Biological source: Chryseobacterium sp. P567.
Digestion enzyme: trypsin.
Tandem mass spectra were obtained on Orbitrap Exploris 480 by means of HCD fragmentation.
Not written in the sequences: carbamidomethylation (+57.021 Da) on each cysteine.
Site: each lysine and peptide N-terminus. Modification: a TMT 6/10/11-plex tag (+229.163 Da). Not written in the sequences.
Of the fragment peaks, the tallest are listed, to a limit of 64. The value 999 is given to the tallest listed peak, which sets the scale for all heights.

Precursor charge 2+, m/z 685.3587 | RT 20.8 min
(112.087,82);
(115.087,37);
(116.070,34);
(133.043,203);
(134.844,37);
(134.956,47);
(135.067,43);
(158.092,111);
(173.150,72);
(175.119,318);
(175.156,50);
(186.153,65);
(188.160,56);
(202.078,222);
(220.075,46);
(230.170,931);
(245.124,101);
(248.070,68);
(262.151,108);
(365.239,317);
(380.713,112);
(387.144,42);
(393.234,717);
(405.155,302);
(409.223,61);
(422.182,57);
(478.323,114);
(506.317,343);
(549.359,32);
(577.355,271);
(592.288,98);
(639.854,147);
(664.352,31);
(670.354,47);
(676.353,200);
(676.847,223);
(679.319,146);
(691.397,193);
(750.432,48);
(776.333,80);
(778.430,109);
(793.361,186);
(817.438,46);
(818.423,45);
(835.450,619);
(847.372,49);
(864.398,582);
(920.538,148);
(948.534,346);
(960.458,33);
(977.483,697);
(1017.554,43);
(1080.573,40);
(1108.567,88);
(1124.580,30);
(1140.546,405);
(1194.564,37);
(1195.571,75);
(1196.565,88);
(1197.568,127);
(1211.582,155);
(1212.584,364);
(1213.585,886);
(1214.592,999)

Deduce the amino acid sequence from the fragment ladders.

The precursor at m/z 685.3587 with charge 2+ has a neutral mass of 1368.703 Da.

y series (read from the C-terminus; start 19.018, water plus a proton):
y1 175.119: +156.101 = R
y2 262.151: +87.032 = S
y3 422.182: +160.031 = C(+57.02)
y5 592.288: +170.106 = a gap, perhaps A + V, or G + L/I
y6 679.319: +87.031 = S
y7 793.361: +114.042 = N
y8 864.398: +71.037 = A
y9 977.483: +113.085 = L/I
From the final y ion to the whole peptide (MH+): 392.23 = Y with the terminal +229.16

b ions read from the N-terminal end; the starting point is a proton (1.007):
b1 393.234: +392.227 = Y with the terminal +229.16
b2 506.317: +113.083 = L/I
b3 577.355: +71.038 = A
b4 691.397: +114.042 = N
b5 778.430: +87.033 = S
b6 835.450: +57.020 = G
b7 948.534: +113.084 = L/I
b8 1108.567: +160.033 = C(+57.02)
(MH+ - H2O) less the final b ion: 243.13 = a gap, perhaps R + S

YIANSGICSR matches; calculated mass 1368.702 Da. The masses do not tell L from I, so that choice is not read from the ladders.

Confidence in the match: 99%
Interpreted peaks: 112.087 = imm R-NH3; 133.043 = imm C(cam); 158.092 = y1-NH3+; 175.119 = y1+; 220.075 = internal CS-CO; 230.170 = whole tag; 245.124 = y2-NH3+; 248.070 = internal CS; 262.151 = y2+; 365.239 = a1+; 393.234 = b1+; 405.155 = y3-NH3+; 422.182 = y3+; 478.323 = a2+; 506.317 = b2+; 549.359 = a3+; 577.355 = b3+; 592.288 = y5+; 676.353 = precursor-H2O++; 676.847 = precursor-NH3++; 679.319 = y6+; 691.397 = b4+; 750.432 = a5+; 776.333 = y7-NH3+; 778.430 = b5+; 793.361 = y7+; 817.438 = b6-H2O+; 818.423 = b6-NH3+; 835.450 = b6+; 847.372 = y8-NH3+; 864.398 = y8+; 920.538 = a7+; 948.534 = b7+; 960.458 = y9-NH3+; 977.483 = y9+; 1080.573 = a8+; 1108.567 = b8+